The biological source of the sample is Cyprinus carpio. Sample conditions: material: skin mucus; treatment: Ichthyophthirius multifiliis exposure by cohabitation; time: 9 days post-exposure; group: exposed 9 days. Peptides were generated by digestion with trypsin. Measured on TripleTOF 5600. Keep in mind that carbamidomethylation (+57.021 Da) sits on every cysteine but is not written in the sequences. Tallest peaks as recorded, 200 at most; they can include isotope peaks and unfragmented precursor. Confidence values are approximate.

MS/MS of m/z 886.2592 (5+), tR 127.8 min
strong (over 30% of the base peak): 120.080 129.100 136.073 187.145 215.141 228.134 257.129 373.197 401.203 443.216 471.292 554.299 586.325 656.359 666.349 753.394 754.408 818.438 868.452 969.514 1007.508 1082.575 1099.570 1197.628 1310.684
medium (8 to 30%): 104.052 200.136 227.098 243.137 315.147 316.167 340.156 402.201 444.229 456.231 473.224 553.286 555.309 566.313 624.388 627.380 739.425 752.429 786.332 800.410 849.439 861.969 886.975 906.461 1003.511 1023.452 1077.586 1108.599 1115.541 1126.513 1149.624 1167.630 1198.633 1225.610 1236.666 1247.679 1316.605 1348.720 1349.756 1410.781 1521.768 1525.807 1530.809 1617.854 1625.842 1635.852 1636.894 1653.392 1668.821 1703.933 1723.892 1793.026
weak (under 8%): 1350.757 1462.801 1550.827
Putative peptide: GTIEILSDVQLIKPGDKVYDNGSVYSPEVLDITEDALHKR
Confidence: 0.90
Elemental formula: C196H316N50O66 | Monoisotopic mass: 4426.2908 Da | Error: -7.0 ppm | Explained intensity: 25% | Bond coverage: 11 of 39 | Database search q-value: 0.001 | From protein: 60S acidic ribosomal protein P0 (LOC109081948, A0A8C1WPM1) | Species: Cyprinus carpio | Neutral mass: 4426.260 Da
Fragment annotation: y9+ 1082.575 | y10+ 1197.628 | y8+ 969.514 | b4+ 401.203 | y7+ 868.452 | y14++ 818.438 | y11+ 1310.684 | immonium Y 136.073 | y5+ 624.388 | b30+++ 1077.586 | b6+ 627.380 | y15++ 861.969 | y6+ 739.425 | y13-NH3+ 1521.768 | y14-H2O+ 1617.854 | y14+ 1635.852 | y10+ 13C 1198.633